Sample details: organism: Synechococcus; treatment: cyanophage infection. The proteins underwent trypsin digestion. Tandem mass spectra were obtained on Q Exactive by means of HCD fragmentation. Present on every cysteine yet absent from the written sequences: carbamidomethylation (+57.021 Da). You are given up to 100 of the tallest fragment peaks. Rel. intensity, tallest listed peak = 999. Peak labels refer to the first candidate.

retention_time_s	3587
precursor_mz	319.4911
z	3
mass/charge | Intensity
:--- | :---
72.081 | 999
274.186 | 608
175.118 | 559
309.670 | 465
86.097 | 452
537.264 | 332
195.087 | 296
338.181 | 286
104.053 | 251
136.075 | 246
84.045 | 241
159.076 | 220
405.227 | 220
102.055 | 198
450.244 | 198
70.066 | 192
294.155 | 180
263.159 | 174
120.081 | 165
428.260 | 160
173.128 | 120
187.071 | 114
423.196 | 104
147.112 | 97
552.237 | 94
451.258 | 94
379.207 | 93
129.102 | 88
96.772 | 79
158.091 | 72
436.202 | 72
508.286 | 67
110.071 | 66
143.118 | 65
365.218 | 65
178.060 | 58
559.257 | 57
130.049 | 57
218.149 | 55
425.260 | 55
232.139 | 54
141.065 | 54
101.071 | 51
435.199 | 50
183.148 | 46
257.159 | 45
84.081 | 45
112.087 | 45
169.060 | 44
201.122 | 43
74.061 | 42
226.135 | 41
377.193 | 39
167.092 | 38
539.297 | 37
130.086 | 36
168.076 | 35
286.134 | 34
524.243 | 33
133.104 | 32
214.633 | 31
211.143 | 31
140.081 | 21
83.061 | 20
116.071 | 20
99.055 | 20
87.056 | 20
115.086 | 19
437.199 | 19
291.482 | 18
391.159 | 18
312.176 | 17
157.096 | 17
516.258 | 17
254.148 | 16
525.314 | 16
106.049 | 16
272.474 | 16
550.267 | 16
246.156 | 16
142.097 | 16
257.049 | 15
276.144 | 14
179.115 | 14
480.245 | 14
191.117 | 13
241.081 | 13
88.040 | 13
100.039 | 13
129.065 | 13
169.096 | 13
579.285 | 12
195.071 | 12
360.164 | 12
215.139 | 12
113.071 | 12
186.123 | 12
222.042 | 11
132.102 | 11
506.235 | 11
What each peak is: 175.118 (y1), 274.186 (y2), 405.227 (y3), 195.087 (b2), 294.155 (b3), 423.196 (b4), 552.237 (b5), 158.091 (y1-NH3), 257.159 (y2-NH3), 516.258 (y4-H2O), 276.144 (b3-H2O), 167.092 (a2), 524.243 (a5), 72.081 (immonium V), 84.045 (immonium E-H2O), 102.055 (immonium E), 104.053 (immonium M), 110.071 (immonium H), 112.087 (immonium R-NH3)
Possible sequences:
- GHVEEMVR - 99%
Chemical formula: C39H65N13O13S; Monoisotopic mass: 955.4546 Da; Precursor error: -3.2 ppm; Explained intensity: 43%; Precursor neutral mass: 955.451 Da; Order not fixed by the main ion series: G1-H2